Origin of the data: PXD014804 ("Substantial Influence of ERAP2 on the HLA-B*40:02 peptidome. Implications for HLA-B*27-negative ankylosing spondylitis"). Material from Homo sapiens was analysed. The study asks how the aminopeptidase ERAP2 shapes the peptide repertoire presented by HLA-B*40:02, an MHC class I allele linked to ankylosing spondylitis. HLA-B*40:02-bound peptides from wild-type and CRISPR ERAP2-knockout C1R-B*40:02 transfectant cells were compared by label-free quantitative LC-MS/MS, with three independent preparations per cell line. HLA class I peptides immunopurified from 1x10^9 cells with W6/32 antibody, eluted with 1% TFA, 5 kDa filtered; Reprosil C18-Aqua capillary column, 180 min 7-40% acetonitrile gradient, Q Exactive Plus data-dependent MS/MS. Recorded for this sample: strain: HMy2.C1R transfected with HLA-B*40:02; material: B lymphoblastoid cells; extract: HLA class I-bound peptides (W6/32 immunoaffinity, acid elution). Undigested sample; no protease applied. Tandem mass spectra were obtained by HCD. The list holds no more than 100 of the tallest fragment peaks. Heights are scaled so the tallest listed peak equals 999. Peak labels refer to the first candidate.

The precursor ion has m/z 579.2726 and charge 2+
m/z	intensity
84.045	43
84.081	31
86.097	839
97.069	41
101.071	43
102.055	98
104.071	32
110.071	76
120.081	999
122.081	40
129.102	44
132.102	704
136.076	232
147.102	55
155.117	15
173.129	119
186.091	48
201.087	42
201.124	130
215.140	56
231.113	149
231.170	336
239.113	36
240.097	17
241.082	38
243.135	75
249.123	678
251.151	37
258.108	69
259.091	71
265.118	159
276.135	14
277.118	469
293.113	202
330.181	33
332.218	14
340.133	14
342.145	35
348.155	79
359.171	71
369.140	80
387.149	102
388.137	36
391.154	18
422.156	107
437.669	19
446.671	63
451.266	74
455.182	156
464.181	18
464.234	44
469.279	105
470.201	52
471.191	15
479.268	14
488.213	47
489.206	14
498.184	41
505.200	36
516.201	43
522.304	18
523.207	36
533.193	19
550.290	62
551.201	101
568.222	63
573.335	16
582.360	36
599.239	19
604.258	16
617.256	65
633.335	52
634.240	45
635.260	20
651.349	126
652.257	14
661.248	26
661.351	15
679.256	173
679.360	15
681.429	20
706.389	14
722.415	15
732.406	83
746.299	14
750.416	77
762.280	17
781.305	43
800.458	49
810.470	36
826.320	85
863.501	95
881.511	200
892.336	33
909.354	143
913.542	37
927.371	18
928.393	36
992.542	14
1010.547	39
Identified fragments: y1 at 132.102 | y2 at 231.170 | y3 at 332.218 | b2 at 293.113 | b3 at 422.156 | b4 at 551.201 | b5 at 679.256 | b6 at 826.320 | b7 at 927.371 | b5-18 at 661.248 | b7-18 at 909.354 | a2 at 265.118 | int TV-28 at 173.129 | int TV at 201.124 | int FT-18 at 231.113 | int EQ-18 at 240.097 | int EE-18 at 241.082 | int FT at 249.123 | int EQ at 258.108 | int EE at 259.091 | int QF at 276.135 | int EEQ-18 at 369.140 | int EEQ at 387.149 | int EEE at 388.137 | imm(E-18) at 84.045 | imm(L/I) at 86.097 | imm(Q) at 101.071 | imm(E) at 102.055 | imm(F) at 120.081 | imm(Y) at 136.076
Putative IDs:
1) YEEEQFTVL | very strong, 99%
PTMs: none
Mass error: +1.6 ppm
Share of listed intensity explained: 62%
Cleavages seen: 7 of 8
Protein match: Ribosomal biogenesis protein LAS1L (LAS1L, Q9Y4W2)
Residues whose order the peaks leave open: Y1-E2
Probable second peptide in the scan: FEAEVLHTVL (2+), giving b2 at 277.118 | b3 at 348.155 | y4 at 469.279 | y5 at 582.360 | y6 at 681.429 | y7 at 810.470 | y8 at 881.511 | y9 at 1010.547